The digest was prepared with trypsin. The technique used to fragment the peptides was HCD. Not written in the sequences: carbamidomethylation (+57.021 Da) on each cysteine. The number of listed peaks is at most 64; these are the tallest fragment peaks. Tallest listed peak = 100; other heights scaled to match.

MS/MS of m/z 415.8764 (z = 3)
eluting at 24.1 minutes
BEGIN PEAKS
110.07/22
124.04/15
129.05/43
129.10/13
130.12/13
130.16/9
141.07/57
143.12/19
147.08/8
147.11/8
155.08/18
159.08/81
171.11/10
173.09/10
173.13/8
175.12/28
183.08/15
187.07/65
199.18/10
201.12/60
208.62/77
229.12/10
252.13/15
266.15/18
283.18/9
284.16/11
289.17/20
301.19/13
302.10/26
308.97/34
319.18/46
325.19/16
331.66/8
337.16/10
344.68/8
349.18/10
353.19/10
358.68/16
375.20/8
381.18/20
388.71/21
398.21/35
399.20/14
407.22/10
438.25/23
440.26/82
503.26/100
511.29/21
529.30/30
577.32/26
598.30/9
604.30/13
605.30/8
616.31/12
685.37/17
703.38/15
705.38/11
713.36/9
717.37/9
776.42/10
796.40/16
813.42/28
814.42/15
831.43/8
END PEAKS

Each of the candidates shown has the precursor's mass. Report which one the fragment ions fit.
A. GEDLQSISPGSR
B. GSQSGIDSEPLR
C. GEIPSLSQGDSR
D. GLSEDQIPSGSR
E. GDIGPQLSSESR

Best fit: A

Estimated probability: 0.99
Peak annotations:
155.08 int(PG)
159.08 a2
173.13 int(SI-CO)
175.12 y1
187.07 b2
201.12 int(SI)
208.62 y4++
229.12 int(DL)
252.13 y5++
302.10 b3
319.18 y3
399.20 y4-NH3
407.22 y8-H2O++
503.26 y5
685.37 y7-H2O
703.38 y7
813.42 y8-H2O
814.42 y8-NH3
831.43 y8